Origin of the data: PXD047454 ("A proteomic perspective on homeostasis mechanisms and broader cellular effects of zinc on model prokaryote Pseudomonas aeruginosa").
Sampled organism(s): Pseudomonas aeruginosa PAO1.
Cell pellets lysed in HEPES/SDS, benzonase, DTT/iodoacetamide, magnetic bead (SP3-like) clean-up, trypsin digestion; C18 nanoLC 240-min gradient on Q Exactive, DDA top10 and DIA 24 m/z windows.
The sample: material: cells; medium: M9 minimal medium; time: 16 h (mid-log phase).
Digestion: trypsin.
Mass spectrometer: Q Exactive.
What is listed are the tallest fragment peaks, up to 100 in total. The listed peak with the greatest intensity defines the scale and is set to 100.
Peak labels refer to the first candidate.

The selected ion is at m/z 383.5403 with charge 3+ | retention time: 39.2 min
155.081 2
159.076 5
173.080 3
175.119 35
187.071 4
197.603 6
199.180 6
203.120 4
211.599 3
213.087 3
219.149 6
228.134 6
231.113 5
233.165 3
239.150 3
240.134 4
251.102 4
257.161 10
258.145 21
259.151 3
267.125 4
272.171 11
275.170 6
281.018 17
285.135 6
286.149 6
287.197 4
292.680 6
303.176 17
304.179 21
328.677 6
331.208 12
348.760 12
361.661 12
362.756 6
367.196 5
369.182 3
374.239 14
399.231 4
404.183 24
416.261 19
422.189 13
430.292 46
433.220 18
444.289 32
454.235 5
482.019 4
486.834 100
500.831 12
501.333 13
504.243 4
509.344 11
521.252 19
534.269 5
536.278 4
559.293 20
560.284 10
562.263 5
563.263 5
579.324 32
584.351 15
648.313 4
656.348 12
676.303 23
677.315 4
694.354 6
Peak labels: 257.161 (y2-H2O), 258.145 (y2-NH3), 275.170 (y2), 304.179 (b2), 374.239 (y3), 433.220 (b3), 534.269 (a4), 562.263 (b4), 648.313 (a5), 676.303 (b5)
Proposed sequence: RFEENVVQK
Reliability: 90%
Mods: none; Molecular formula: C50H81N15O16; Theoretical neutral mass: 1147.5986 Da; Explained intensity: 16%; Cleavages seen: 6 of 8; Neutral mass: 1147.599 Da; Order not fixed by the main ion series: R1-F2, Q8-K9